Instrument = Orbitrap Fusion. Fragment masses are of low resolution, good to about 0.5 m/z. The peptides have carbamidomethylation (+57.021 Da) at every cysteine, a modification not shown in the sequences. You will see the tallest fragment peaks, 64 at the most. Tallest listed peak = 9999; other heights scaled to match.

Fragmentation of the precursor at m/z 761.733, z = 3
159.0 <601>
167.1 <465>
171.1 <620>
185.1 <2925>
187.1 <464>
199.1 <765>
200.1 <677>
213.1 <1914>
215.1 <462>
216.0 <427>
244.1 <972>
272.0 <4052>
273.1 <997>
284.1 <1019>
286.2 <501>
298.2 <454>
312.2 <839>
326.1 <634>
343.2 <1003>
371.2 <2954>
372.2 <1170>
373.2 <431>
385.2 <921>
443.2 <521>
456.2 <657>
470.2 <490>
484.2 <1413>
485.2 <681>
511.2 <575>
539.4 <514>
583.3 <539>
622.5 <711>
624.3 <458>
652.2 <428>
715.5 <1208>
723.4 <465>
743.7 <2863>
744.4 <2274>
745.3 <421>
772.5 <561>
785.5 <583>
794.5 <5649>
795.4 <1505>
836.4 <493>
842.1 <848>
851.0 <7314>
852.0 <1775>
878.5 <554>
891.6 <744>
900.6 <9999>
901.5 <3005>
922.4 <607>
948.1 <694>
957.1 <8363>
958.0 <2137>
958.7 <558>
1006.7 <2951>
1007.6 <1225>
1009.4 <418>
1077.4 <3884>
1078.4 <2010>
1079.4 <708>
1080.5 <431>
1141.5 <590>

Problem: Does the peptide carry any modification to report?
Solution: Reportable modification: yes; a heavy SILAC label on R11 and a heavy SILAC label on R21.

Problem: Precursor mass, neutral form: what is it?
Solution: Taking the proton mass 1.00728 off the m/z and then multiplying by 3 gives 2282.177 Da.

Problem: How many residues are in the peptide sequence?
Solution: The peptide has 21 residues.

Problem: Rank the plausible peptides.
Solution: GDVVIVLTGWR[Label:13C(6)15N(4)]PGSGFTNTMR[Label:13C(6)15N(4)]
Posterior probability: 0.99

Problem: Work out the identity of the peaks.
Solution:
- imm. W, 159.0
- y_1-H2O, 167.1
- y_1, 185.1
- a_3, 244.1
- b_3, 272.0
- y_2-H2O, 298.2
- a_4, 343.2
- b_4, 371.2
- b_5, 484.2
- y_10²⁺, 539.4
- b_6, 583.3
- y_11²⁺, 622.5
- b_12²⁺, 652.2
- y_12²⁺ or b_14-H2O²⁺, 715.5
- y_13²⁺ or b_15-H2O²⁺, 743.7
- y_14²⁺, 794.5
- y_15-H2O²⁺, 842.1
- y_15²⁺, 851.0
- y_16²⁺, 900.6
- y_17²⁺, 957.1
- y_18²⁺, 1006.7
- y_10, 1077.4
- y_10 M+1, 1078.4

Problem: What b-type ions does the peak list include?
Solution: b3, b4, b5, b6 and b12.

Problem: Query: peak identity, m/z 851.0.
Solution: The ion observed at m/z 851.0 is y_15²⁺. It represents the last 15 residues (LTGWRPGSGFTNTMR), charge 2+.